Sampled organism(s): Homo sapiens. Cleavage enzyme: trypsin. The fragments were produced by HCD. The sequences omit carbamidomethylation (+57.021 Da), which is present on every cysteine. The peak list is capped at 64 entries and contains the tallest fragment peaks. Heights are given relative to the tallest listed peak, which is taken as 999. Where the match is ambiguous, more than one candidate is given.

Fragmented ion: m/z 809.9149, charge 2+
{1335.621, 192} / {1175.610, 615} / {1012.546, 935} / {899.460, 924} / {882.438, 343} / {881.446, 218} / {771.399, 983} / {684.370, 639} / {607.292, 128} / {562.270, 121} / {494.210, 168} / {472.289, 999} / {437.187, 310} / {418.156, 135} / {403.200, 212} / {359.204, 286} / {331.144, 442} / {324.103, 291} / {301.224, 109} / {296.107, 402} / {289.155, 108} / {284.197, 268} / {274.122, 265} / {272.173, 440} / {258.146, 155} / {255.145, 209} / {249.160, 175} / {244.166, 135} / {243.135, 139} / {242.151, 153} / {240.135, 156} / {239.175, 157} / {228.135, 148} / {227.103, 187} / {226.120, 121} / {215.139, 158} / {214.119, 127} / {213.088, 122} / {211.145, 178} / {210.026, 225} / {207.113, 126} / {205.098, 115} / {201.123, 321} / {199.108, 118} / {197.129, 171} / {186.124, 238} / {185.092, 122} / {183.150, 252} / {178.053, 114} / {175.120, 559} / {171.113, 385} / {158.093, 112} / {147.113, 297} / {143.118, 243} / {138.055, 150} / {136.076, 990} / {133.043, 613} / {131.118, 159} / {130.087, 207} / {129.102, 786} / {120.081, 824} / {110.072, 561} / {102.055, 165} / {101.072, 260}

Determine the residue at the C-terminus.
Arginine, written R.

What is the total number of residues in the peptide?
Length: 14 residues.

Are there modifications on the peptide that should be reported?
No modifications to list.

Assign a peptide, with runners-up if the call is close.
- IGLCYLQSPDLSPR (prob. 99%)

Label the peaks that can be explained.
101.072 = imm(Q); 133.043 = imm(C(cam)); 136.076 = imm(Y); 143.118 = a2; 158.093 = y1-NH3; 171.113 = b2; 175.120 = y1; 185.092 = internal SP; 201.123 = internal LS; 213.088 = internal PD; 242.151 = internal LQ; 255.145 = y2-NH3; 272.173 = y2; 274.122 = internal LC; 284.197 = b3; 296.107 = internal CY-CO; 324.103 = internal CY; 331.144 = internal GLC; 359.204 = y3; 437.187 = internal LCY; 472.289 = y4; 494.210 = internal GLCY; 607.292 = b5; 684.370 = y6; 771.399 = y7; 881.446 = y8-H2O; 882.438 = y8-NH3; 899.460 = y8; 1012.546 = y9; 1175.610 = y10

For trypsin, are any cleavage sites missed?
It has none.